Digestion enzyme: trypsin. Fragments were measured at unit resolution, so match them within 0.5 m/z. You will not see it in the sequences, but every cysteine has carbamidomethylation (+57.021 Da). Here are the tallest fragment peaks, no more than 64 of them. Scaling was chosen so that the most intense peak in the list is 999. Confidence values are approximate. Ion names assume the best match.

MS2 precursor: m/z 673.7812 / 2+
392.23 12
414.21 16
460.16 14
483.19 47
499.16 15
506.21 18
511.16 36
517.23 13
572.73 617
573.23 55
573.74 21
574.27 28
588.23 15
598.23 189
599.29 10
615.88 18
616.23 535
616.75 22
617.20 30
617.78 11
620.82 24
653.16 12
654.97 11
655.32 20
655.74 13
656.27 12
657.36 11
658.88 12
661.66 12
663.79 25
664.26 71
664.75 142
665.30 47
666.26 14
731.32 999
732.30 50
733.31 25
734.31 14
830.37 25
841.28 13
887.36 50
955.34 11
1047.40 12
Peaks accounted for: 572.73 -> y10++ | 598.23 -> b6-H2O | 599.29 -> b6-H2O isotope | 616.23 -> b6 or y5-H2O | 664.75 -> prec-H2O++ | 731.32 -> y6 | 732.30 -> y6 isotope | 830.37 -> y7 | 887.36 -> y8
Candidate sequences:
1. DSPCGVPQNCGR [confident, 99%]
Modifications: only the fixed ones; Elemental formula: C51H83N19O20S2; Monoisotopic mass: 1345.5503 Da; Matched intensity: 78%; Backbone bonds with an ion: 4 of 11; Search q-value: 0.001